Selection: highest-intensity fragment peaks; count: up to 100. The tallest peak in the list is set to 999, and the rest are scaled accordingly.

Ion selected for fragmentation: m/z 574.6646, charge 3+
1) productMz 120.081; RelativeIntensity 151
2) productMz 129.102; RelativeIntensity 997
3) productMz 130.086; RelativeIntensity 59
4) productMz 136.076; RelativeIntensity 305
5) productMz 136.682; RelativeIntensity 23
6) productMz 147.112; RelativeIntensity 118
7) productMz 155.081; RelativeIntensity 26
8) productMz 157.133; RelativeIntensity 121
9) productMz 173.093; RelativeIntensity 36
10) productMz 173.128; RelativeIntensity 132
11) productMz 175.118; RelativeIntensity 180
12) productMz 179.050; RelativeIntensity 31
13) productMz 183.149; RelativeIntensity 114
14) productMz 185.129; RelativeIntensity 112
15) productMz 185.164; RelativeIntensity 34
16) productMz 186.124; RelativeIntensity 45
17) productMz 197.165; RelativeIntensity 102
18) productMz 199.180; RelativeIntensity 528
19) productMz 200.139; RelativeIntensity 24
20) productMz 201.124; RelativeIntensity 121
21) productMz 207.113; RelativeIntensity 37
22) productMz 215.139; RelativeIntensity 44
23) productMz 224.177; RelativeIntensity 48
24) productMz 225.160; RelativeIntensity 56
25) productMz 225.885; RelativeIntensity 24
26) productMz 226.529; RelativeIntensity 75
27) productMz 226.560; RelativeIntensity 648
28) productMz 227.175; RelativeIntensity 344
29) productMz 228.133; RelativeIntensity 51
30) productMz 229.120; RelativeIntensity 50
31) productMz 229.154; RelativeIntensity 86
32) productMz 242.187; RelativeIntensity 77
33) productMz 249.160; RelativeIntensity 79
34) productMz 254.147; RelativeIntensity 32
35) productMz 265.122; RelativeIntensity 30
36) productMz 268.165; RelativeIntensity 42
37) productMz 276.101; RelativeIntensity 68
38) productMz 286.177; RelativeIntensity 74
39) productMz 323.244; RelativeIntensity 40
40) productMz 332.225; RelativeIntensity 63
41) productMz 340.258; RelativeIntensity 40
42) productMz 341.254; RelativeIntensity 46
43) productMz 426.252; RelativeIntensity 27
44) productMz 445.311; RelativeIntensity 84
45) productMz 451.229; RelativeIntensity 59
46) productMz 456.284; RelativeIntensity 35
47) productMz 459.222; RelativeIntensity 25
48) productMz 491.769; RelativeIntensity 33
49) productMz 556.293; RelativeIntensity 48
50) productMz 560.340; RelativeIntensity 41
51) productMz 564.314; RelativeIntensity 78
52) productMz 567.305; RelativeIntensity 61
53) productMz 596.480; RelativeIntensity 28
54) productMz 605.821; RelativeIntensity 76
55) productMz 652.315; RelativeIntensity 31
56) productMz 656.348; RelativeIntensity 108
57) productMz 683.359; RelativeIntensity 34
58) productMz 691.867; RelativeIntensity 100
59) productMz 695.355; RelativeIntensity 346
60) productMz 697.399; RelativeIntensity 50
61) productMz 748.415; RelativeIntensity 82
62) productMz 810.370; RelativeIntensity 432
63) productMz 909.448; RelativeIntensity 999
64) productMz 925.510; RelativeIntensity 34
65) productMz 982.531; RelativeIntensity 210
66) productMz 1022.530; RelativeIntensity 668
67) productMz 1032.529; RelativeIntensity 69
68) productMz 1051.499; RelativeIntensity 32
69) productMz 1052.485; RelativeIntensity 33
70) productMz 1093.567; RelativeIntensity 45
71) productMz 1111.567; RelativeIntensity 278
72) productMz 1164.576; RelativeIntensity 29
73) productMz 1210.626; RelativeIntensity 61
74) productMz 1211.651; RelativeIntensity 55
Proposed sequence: ILLATVEGDIHDIGKK
Confidence: very strong, 99%
Modified residues: none
Theoretical neutral mass: 1720.9723 Da
Explained intensity: 36%
Source protein: Methionine synthase (CBS1_02335, A0AAE5X9Y9)
Location: 665-680
Protein's organism: Fervidobacterium changbaicum
Measured neutral mass: 1720.972 Da
Stretches of unproven order: D9-I10, G14-K15
Peak identities: y1+ 147.112, y3+ 332.225, y4+ 445.311, y5+ 560.340, y6+ 697.399, y8+ 925.510, y9+ 982.531, y9++ 491.769, y10+ 1111.567, y10++ 556.293, y11++ 605.821, y12++ 656.348, y13++ 691.867, y14++ 748.415, b2+ 227.175, b3+ 340.258, y1-H2O+ 129.102, y1-NH3+ 130.086, y10-H2O+ 1093.567, y13-NH3++ 683.359, a2+ 199.180, internal-LAT-H2O 268.165, internal-LAT 286.177

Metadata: Source organism: Fervidobacterium changbaicum. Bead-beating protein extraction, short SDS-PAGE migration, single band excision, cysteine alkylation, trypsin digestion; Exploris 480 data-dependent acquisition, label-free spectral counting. Peptides were generated by digestion with trypsin. These spectra were measured on Orbitrap Exploris 480.